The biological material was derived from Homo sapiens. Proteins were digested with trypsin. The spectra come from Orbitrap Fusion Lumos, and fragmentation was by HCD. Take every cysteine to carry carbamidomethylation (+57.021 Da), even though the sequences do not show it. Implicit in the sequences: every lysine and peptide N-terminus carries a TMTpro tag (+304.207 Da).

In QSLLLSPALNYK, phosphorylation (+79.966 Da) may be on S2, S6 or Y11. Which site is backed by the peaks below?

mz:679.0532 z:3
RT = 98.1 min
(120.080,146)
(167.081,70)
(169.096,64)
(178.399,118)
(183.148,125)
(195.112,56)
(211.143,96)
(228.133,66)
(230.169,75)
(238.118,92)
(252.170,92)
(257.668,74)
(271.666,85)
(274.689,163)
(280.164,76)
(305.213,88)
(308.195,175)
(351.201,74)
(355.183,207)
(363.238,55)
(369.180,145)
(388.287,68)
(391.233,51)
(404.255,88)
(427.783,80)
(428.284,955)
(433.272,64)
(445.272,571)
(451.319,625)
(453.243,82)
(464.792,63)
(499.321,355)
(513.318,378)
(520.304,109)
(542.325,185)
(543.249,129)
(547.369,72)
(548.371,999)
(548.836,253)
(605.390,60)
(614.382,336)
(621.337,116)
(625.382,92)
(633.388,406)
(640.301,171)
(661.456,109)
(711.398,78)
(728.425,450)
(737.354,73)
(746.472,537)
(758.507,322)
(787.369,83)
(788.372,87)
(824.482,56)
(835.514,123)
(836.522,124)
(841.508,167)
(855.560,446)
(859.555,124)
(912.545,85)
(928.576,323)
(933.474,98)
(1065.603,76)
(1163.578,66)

The modification is located at S6, i.e. QSLLLS(+79.97)PALNYK. Putting the modification on S6 matches b3 at 633.388, b4 at 746.472 and b5 at 859.555; putting it on S2 does not. A modification at S6 accounts for y2 at 614.382, y3 at 728.425 and y4 at 841.508, whereas one at Y11 does not.

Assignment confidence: 99%
Peak labels: {"451.319": "y1", "614.382": "y2", "728.425": "y3", "841.508": "y4", "912.545": "y5", "433.272": "b1", "520.304": "b2", "633.388": "b3", "746.472": "b4", "859.555": "b5", "711.398": "y3-17", "824.482": "y4-17", "928.576": "b6-98", "605.390": "a3", "305.213": "intact tag"}